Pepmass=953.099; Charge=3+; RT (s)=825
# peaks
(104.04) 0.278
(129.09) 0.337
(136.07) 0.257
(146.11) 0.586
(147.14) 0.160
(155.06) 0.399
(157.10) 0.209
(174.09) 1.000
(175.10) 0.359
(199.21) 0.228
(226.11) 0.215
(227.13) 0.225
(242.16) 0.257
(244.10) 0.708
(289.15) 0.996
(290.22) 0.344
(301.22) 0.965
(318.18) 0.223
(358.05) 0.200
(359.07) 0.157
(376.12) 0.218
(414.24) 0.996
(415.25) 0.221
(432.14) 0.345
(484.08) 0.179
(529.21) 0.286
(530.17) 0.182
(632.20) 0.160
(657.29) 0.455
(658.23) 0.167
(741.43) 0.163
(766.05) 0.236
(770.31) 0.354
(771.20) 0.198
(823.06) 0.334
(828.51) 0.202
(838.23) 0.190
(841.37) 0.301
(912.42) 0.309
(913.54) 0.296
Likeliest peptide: [Acetyl]-MDSPGYNC[Carbamidomethyl]FVDKDKMDAAIQDLGPK
Chance of being right: 99%
Other contenders: -
Elemental formula: C122H189N31O42S3
Calculated monoisotopic mass: 2856.2769 Da
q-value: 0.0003
Precursor neutral mass: 2856.275 Da
Fragment ions: 104.04 (M immonium), 129.09 (y1-H2O), 136.07 (Y immonium), 146.11 (a1), 174.09 (b1), 226.11 (y2-H2O), 227.13 (y2-NH3), 244.10 (y2), 289.15 (b2), 301.22 (y3), 358.05 (b3-H2O), 376.12 (b3), 414.24 (y4), 415.25 (y4 M+1), 484.08 (b8^2+), 529.21 (y5), 657.29 (y6), 658.23 (y6 M+1), 770.31 (y7), 771.20 (y7 M+1), 823.06 (y15^2+), 841.37 (y8), 912.42 (y9)

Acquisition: Cell lysates digested, fractionated, analysed by LC-MS/MS on an Orbitrap Fusion Lumos. The proteins had been digested by trypsin. Spectra were acquired on Orbitrap Fusion Lumos. Fragment tolerance: 0.5 m/z.